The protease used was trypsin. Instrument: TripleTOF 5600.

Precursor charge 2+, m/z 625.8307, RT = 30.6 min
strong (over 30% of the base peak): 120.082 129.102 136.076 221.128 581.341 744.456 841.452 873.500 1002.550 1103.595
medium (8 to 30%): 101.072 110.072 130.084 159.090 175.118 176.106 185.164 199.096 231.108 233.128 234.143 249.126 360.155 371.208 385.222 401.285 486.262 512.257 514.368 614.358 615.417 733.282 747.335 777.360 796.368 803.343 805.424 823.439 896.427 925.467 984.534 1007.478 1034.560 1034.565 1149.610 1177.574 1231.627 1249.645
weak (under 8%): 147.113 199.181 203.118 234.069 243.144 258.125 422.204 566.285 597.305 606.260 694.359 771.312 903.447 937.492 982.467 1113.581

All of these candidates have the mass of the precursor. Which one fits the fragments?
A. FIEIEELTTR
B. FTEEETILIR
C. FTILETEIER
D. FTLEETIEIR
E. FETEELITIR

The answer is B, FTEEETILIR. Per candidate, the matched b and y ions number 2 for A, 9 for B, 4 for C, 4 for D and 5 for E.

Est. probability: 90%
Ion assignments: imm(F) at 120.082, y(1) at 175.118, a(2) at 221.128, b(2) at 249.126, b(3)-H2O at 360.155, y(3) at 401.285, y(4) at 514.368, y(5) at 615.417, y(6) at 744.456, y(7) at 873.500, y(8)-H2O at 984.534, y(8) at 1002.550, y(9) at 1103.595